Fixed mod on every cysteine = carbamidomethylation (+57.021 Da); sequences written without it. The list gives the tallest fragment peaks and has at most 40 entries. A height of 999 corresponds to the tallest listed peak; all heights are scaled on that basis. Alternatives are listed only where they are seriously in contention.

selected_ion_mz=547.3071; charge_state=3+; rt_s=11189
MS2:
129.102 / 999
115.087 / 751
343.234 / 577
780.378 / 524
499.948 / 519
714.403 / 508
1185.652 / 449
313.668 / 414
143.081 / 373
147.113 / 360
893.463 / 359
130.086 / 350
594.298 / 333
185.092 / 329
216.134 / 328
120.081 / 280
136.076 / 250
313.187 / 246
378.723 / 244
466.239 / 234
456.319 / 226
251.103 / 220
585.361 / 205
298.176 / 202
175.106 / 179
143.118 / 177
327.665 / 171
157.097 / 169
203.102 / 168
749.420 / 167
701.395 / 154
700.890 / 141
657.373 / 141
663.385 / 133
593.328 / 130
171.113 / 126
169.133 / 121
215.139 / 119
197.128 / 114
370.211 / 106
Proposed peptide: AAPSKPFNIEELPVK
Match confidence: 99%
Modified residues: none; Mass error: +0.8 ppm; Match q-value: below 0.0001; Protein match: Amidohydrolase 3 domain-containing protein (TRIADDRAFT_62053, B3SCP8); Precursor neutral mass: 1638.899 Da
Fragment assignments: 115.09: a2, 120.08: imm(F), 129.10: y1-H2O, 130.09: y1-NH3, 143.08: b2, 147.11: y1, 157.10: internal PS-CO, 169.13: internal PV-CO, 185.09: internal PS, 197.13: internal PV, 216.13: internal SK, 313.19: internal PSK, 343.23: y3, 456.32: y4, 499.95: y13+++, 585.36: y5, 593.33: y10++, 657.37: y11++, 700.89: y12++, 701.40: y12++ iso1, 714.40: y6, 749.42: y13++, 1185.65: y10
Probable co-eluting peptide: TTLWQGFSR (2+), giving 203.10: b2, 466.24: y4, 594.30: y5, 780.38: y6, 893.46: y7

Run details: The specimen is from Trichoplax sp. H2. Recorded for this sample: material: whole animals. Proteins were subjected to digestion with trypsin. Spectra were recorded on Q Exactive using HCD fragmentation.